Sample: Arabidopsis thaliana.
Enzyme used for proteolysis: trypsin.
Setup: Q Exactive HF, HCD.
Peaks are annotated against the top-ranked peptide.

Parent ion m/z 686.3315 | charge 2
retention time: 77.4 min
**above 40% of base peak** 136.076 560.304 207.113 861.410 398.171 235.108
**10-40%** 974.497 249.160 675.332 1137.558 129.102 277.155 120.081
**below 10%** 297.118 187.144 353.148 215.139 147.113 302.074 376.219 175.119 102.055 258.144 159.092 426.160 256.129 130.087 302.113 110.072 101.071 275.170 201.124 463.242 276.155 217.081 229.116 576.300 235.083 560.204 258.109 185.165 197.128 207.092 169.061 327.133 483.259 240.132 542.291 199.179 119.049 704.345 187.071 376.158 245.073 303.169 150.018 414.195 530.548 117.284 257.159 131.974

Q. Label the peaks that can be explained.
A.
147.11	y1 +K
275.17	y2 +Q
376.22	y3 +T
560.30	y5 +PS
675.33	y6 +D
861.41	y7 +W
974.50	y8 +L
1137.56	y9 +Y
235.11	b2 +AY
398.17	b3 +Y
129.10	y1-H2O
130.09	y1-NH3
257.16	y2-H2O
258.14	y2-NH3
542.29	y5-H2O
207.11	a2
249.16	internal YL-CO
277.16	internal YL
302.11	internal WD
327.13	internal YY
414.20	internal PSTQ
101.07	immonium Q
136.08	immonium Y
159.09	immonium W

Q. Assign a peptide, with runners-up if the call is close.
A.
1. AYYLWDPSTQK (99%)